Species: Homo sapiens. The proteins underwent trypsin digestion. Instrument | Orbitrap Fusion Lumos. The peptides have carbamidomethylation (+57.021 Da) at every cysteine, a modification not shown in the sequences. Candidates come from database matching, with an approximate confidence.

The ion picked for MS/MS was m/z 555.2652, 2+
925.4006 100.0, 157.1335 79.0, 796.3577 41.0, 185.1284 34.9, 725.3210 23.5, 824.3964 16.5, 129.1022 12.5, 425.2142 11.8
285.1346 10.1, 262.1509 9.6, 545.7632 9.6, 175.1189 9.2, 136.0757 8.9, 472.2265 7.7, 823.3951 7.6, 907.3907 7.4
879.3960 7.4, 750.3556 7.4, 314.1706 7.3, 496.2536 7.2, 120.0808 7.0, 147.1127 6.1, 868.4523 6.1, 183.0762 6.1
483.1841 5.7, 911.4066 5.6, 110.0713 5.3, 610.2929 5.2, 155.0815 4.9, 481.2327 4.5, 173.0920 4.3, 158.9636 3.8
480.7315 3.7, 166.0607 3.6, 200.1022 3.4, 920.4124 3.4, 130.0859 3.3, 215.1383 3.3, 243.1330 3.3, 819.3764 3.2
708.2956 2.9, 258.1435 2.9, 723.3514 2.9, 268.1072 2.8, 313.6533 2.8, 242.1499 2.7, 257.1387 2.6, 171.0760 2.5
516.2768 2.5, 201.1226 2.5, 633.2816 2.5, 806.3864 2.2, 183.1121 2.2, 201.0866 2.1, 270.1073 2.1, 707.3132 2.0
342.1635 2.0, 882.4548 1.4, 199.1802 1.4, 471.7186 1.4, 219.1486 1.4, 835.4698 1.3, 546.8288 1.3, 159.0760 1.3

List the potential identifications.
AIEAS(fo)NAYSR - 90%

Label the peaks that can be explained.
m/z 175.1189: y_1 +R
m/z 262.1509: y_2 +S
m/z 425.2142: y_3 +Y
m/z 496.2536: y_4 +A
m/z 610.2929: y_5 +N
m/z 725.3210: y_6 +S(fo)
m/z 796.3577: y_7 +A
m/z 925.4006: y_8 +E
m/z 185.1284: b_2 +AI
m/z 314.1706: b_3 +E
m/z 707.3132: y_6-18
m/z 708.2956: y_6-17
m/z 907.3907: y_8-18
m/z 157.1335: a_2
m/z 173.0920: EA-28 internal
m/z 183.0762: EA-18 internal
m/z 201.0866: EA internal
m/z 215.1383: IE-28 internal
m/z 243.1330: IE internal
m/z 136.0757: Imm-Y

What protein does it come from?
Laminin subunit alpha-5 (LAMA5, O15230), residues 2518 to 2527.

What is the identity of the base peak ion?
m/z 925.4006 is labelled y_8, which refers to the last 8 residues (EASNAYSR), charge 1+.

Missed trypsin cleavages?
Count: 0.